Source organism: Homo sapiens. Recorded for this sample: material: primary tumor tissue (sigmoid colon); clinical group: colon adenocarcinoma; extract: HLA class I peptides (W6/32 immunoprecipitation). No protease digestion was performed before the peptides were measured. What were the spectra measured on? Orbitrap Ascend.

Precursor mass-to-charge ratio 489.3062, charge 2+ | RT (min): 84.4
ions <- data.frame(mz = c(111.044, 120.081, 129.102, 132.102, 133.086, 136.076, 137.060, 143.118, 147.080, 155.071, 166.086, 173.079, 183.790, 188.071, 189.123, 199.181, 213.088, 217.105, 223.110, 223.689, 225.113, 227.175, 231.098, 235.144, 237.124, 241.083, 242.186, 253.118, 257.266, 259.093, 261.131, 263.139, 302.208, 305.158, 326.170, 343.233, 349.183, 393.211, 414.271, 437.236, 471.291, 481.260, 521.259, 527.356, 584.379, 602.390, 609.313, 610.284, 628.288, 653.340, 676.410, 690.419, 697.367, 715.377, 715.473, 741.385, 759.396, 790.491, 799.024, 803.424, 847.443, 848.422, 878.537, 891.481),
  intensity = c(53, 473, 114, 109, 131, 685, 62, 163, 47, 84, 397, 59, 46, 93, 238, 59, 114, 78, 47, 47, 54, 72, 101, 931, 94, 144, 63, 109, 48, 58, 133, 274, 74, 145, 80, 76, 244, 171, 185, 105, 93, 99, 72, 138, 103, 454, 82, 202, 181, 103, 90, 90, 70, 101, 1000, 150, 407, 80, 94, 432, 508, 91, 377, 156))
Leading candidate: VYLKTALGL (prob. 0.99)
Modifications: none; Calculated monoisotopic mass: 976.5957 Da; Matched intensity: 40%; Protein's organism: Homo sapiens; Observed mass: 976.598 Da
Assignments: {"132.102": "y1+", "136.076": "Imm-Y", "189.123": "y2+", "235.144": "a2+", "263.139": "b2+", "302.208": "y3+", "343.233": "internal-LKT", "414.271": "internal-LKTA", "584.379": "y6-H2O+", "602.390": "y6+", "676.410": "b6+", "715.473": "y7+", "878.537": "y8+"}